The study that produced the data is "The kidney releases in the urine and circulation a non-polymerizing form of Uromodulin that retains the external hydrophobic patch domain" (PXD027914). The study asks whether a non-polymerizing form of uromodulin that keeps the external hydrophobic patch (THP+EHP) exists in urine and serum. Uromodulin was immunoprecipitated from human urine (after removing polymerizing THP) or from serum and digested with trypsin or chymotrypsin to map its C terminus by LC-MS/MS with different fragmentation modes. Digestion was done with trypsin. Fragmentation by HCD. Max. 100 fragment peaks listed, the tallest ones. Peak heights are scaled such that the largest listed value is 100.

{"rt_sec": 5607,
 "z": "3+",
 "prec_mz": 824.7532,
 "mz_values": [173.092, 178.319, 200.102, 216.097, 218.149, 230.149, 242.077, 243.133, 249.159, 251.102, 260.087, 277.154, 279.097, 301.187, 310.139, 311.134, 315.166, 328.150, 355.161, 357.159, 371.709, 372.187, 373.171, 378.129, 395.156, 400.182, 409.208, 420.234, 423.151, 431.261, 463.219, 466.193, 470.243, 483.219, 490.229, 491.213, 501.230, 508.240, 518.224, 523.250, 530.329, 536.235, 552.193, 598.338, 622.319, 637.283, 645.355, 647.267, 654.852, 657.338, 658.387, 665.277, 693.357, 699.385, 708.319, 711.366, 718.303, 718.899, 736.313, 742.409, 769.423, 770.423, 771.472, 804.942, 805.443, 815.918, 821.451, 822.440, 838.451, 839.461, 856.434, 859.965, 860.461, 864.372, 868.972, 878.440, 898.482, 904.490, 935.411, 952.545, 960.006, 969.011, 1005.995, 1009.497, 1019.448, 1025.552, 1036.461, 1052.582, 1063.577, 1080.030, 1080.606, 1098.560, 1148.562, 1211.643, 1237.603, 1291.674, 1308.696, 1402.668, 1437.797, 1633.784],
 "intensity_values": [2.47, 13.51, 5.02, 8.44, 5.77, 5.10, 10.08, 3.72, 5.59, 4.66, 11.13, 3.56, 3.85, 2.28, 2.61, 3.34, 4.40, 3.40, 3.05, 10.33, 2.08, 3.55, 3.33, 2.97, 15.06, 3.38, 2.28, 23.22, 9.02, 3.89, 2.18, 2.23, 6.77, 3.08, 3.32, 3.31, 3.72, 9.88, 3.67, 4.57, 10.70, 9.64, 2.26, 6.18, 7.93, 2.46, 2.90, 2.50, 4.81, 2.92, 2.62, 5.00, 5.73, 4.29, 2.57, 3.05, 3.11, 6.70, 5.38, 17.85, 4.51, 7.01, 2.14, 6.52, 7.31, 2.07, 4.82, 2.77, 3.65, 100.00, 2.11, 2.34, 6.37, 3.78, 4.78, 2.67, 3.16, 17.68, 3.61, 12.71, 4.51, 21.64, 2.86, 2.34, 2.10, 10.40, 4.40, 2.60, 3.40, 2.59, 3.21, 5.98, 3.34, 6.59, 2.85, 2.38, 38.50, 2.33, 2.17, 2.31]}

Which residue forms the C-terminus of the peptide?
Lysine, written K.

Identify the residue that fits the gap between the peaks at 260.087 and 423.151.
Peak-to-peak difference 163.064; matches tyrosine (Y), residue mass 163.063.

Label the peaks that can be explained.
int(AT): 173.092
int(AQ): 200.102
y2+: 218.149
int(TK): 230.149
b3-H2O+: 242.077
int(LE): 243.133
int(YL-CO): 249.159
int(DY-CO): 251.102
b3+: 260.087
int(YL): 277.154
int(DY): 279.097
int(ATK): 301.187
int(PPD): 310.139
int(PMQ): 357.159
y7++: 371.709
int(AQAT): 372.187
a4+: 395.156
int(EAQA): 400.182
int(PPDV): 409.208
y8++: 420.234
b4+: 423.151
y4+: 431.261
int(PMQL): 470.243
a5+: 508.240
b5-H2O+: 518.224
int(PPDVN): 523.250
y5+: 530.329
b5+: 536.235
int(PPDVNV): 622.319
a6+: 637.283
y6+: 645.355
b6-H2O+: 647.267
y12++: 654.852
b6+: 665.277
a7+: 708.319
b7-H2O+: 718.303
y13++: 718.899
b7+: 736.313
y7+: 742.409
y14++: 769.423
y15++: 804.942
y15++ isotope: 805.443
y8-H2O+: 821.451
y8-NH3+: 822.440
y8+: 839.461
y16-H2O++: 859.965
y16-NH3++: 860.461
b8+: 864.372
y16++: 868.972
y17++: 904.490
b9+: 935.411
y9+: 952.545
y18-H2O++: 960.006
y18++: 969.011
y19++: 1025.552
b10+: 1036.461
y10-NH3+: 1063.577
y10+: 1080.606
y11+: 1211.643
y12-NH3+: 1291.674
y12+: 1308.696
b15+: 1633.784

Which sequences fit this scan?
GSDYLEAQATKPMQLPPDVNVAK
Certainty: high, 99%

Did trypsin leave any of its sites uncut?
Zero.